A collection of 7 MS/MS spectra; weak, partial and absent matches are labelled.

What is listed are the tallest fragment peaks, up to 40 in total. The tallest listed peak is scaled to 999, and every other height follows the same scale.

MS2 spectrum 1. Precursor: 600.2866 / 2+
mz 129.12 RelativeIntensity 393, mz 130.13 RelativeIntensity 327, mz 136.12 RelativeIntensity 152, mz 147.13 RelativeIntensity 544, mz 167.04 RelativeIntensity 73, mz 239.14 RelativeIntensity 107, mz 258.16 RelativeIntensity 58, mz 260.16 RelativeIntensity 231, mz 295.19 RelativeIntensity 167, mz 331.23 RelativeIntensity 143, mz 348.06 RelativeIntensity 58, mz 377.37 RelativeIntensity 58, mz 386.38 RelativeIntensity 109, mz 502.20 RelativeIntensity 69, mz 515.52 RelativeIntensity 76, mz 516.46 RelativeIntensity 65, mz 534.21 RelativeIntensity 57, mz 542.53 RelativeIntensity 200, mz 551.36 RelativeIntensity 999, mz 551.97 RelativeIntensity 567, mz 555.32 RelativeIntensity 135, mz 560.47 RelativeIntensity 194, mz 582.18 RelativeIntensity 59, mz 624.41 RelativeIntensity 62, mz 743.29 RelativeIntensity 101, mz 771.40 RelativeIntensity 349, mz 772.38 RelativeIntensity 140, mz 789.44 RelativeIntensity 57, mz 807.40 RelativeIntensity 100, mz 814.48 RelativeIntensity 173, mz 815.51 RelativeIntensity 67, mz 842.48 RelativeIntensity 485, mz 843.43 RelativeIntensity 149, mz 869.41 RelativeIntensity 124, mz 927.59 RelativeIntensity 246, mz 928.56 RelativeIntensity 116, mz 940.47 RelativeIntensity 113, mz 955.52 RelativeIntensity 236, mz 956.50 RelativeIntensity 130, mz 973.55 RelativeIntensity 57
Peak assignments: 129.12 is y1-18, 147.13 is y1, 239.14 is b2-17, 260.16 is y2, 331.23 is y3, 386.38 is b7-98(2+), 551.36 is precursor-98(2+), 555.32 is b5-98, 771.40 is b7-98, 772.38 is b7-98 isotope, 842.48 is b8-98, 843.43 is y7, 869.41 is b7, 940.47 is b8, 955.52 is b9-98, 956.50 is b9-98 isotope
Candidates: {"VRTES(ph)SEALK": 0.60, "VRTESS(ph)EALK": 0.20, "VRT(ph)ESSEALK": 0.15}
Positional isomers that this scan does not fully resolve.

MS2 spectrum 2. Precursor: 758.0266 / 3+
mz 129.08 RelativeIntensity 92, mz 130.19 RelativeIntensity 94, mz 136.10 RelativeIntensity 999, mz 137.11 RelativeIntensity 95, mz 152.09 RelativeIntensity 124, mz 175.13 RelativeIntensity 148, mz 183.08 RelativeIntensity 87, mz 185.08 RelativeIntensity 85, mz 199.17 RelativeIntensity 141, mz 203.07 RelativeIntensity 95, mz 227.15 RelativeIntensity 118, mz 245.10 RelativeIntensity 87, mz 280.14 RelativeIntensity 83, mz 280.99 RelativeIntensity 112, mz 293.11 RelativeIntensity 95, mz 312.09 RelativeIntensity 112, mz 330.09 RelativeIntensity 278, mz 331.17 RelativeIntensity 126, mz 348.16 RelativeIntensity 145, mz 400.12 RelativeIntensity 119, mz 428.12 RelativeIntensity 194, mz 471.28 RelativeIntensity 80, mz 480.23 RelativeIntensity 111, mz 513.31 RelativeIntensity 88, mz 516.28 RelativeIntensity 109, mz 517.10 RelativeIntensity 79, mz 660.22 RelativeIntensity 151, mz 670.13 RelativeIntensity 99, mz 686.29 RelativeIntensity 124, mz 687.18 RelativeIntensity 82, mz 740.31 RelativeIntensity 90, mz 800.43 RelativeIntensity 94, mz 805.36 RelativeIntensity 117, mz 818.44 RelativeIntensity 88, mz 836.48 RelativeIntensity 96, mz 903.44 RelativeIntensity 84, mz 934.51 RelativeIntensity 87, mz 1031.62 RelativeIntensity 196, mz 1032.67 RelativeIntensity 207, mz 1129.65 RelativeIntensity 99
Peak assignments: 129.08 is y1-18, 130.19 is y1-17, 136.10 is imm(Y), 175.13 is a2, 185.08 is b2-18, 203.07 is b2, 348.16 is b3-18, 480.23 is y4-18, 513.31 is y5-98, 670.13 is y12-98(2+) or y11(2+), 740.31 is y6, 805.36 is y7-98, 818.44 is b7-18, 836.48 is b7, 903.44 is y7, 934.51 is y8-98, 1031.62 is y9-98, 1032.67 is y8, 1129.65 is y9
Candidates: {"TTYLEDLPPLPEYELS(ph)PSK": 0.99}
Elemental formula: C101H155N20O37P; Intensity explained: 55%

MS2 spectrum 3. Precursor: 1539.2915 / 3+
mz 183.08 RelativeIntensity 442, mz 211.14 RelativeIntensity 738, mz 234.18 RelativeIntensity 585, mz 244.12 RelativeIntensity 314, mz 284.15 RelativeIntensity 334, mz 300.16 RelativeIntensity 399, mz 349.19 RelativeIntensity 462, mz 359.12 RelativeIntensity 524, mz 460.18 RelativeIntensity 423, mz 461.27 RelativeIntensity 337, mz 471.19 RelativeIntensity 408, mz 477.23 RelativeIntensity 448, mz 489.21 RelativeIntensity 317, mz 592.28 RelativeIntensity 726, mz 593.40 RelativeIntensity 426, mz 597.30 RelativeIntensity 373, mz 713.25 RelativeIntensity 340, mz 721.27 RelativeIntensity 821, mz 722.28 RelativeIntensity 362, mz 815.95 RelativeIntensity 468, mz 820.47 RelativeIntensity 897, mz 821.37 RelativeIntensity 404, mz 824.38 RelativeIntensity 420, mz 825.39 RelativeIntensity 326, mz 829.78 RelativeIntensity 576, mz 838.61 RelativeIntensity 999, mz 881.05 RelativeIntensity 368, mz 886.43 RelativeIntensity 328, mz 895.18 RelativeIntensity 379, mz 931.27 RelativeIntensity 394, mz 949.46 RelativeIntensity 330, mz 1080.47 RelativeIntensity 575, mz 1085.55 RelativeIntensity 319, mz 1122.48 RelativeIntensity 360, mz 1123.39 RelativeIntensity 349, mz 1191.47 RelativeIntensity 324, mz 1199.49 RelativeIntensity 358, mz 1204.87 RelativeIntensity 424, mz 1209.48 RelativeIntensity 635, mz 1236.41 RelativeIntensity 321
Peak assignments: none made
Candidates: none found

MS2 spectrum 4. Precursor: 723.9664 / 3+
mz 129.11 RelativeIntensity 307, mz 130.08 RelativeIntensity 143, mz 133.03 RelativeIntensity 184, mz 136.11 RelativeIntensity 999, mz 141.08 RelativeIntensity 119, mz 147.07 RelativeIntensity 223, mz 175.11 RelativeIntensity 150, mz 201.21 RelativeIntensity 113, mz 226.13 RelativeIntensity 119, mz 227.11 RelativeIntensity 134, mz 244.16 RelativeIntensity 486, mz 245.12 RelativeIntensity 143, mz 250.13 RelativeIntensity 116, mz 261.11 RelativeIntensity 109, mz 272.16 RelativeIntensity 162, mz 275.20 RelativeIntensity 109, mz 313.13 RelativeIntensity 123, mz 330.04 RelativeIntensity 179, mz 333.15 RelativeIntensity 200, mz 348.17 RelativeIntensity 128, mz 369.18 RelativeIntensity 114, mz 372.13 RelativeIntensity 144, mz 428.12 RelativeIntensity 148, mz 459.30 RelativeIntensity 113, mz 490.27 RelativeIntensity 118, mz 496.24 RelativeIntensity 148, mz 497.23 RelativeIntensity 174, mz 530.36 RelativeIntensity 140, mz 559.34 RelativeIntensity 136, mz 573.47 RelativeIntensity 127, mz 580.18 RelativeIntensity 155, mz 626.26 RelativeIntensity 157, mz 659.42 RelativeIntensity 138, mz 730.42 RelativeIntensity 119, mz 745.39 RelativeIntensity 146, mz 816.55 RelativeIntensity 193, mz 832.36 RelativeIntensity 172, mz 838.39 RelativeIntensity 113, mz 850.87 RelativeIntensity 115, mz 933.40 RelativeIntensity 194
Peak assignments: none made
Candidates: no reliable match

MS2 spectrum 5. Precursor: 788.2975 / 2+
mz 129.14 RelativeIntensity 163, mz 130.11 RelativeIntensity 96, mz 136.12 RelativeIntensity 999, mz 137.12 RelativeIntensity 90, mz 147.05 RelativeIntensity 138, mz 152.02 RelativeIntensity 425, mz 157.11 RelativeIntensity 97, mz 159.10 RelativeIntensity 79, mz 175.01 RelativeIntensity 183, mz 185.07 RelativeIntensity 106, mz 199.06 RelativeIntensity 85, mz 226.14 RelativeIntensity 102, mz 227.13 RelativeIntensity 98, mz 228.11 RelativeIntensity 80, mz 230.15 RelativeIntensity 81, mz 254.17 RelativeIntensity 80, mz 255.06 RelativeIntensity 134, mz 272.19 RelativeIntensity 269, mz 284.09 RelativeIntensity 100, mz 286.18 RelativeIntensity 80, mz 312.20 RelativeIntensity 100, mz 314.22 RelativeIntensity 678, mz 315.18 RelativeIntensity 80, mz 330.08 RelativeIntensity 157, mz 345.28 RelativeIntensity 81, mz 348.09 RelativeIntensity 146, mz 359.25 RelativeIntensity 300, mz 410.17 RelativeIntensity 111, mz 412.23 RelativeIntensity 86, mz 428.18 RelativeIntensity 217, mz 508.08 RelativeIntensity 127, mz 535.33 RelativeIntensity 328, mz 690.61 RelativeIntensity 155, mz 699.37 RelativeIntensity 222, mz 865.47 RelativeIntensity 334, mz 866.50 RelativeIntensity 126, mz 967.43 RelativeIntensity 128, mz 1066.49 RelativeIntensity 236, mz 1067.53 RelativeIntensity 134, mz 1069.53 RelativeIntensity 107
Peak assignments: 157.11 is y1-18, 175.01 is y1, 254.17 is y2-18, 272.19 is y2, 314.22 is b3-98, 359.25 is y3, 412.23 is b3, 428.18 is b4-98, 699.37 is y6, 865.47 is y8-98, 1066.49 is y10-98, 1067.53 is y10-98 isotope
Candidates: {"S(ph)PFNSPS(ph)PQDSPR": 0.60, "SPFNS(ph)PS(ph)PQDSPR": 0.20, "S(ph)PFNS(ph)PSPQDSPR": 0.15}
Positional isomers that this scan does not fully resolve.

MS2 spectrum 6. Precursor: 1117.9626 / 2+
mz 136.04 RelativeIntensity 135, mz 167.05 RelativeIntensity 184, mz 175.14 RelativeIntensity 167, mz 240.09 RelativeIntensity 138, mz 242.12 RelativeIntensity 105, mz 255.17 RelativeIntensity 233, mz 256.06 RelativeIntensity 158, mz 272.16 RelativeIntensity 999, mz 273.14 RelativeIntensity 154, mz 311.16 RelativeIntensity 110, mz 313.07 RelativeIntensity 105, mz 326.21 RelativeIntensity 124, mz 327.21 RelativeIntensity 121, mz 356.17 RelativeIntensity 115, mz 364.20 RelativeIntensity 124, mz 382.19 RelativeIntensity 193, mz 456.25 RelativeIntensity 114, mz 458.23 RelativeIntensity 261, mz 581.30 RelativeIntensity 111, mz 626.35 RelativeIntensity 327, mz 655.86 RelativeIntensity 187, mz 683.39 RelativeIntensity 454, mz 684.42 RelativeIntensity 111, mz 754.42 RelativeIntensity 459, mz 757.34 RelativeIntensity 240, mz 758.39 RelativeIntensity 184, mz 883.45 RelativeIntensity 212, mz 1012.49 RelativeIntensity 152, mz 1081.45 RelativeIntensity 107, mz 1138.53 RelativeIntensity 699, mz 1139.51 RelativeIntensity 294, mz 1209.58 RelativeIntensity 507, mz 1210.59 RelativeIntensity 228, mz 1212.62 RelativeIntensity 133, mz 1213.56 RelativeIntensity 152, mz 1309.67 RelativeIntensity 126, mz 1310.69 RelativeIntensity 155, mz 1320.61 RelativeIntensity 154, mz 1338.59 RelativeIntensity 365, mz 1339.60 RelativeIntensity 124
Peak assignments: none made
Candidates: unidentified

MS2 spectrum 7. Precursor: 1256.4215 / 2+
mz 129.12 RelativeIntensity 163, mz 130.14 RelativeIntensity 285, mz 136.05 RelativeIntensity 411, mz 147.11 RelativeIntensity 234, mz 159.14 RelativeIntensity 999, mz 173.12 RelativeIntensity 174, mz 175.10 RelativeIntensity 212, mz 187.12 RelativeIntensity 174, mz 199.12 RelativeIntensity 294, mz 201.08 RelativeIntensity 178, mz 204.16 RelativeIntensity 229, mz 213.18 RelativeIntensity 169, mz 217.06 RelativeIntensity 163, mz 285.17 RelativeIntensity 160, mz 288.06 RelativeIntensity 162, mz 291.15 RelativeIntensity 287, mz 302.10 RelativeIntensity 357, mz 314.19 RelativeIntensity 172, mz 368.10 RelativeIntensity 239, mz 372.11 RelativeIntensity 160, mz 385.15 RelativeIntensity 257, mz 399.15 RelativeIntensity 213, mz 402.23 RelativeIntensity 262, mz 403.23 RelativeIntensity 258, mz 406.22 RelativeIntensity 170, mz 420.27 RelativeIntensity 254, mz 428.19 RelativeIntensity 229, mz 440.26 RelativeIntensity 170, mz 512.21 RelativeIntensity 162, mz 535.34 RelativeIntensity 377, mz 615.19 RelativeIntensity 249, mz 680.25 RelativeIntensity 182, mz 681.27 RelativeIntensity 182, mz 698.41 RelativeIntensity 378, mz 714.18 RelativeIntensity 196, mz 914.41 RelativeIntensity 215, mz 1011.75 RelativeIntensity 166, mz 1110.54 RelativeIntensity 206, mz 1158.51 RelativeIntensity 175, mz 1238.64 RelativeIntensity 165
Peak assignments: none made
Candidates: unknown

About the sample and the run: Sample: Mus musculus. The instrument in this experiment was Orbitrap Fusion Lumos. Fragment tolerance: 0.5 m/z.